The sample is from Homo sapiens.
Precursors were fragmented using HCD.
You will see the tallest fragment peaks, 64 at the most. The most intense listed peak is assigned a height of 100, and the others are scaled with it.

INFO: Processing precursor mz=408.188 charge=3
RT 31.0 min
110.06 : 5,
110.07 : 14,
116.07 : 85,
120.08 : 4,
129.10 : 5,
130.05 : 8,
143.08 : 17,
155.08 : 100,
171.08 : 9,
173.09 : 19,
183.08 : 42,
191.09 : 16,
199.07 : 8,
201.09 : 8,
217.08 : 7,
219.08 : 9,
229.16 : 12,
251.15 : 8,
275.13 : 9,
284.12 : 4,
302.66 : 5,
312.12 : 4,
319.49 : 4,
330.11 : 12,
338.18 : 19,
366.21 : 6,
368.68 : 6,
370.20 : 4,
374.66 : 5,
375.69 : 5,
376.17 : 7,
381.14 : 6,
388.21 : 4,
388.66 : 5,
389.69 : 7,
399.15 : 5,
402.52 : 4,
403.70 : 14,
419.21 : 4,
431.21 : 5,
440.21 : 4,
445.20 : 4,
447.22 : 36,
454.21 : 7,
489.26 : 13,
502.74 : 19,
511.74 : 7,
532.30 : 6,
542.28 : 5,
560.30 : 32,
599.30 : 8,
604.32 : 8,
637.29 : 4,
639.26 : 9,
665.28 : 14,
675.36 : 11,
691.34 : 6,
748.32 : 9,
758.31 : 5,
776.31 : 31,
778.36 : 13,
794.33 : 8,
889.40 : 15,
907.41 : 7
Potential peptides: {"EAESMATHHLP": "99%"}
Calculated monoisotopic mass: 1221.5448 Da | Observed mass: 1221.542 Da
Labelled peaks: 110.07 [imm. H], 116.07 [y1], 173.09 [a2], 183.08 [b2-18], 201.09 [b2], 229.16 [y2], 302.66 [y5^2], 312.12 [b3-18], 338.18 [y6^2], 366.21 [y3], 376.17 [internal-THH], 388.21 [internal-HHL], 399.15 [b4-18], 403.70 [y7^2], 447.22 [y8^2], 489.26 [internal-THHL], 502.74 [y9-18^2], 511.74 [y9^2], 604.32 [y5], 675.36 [y6]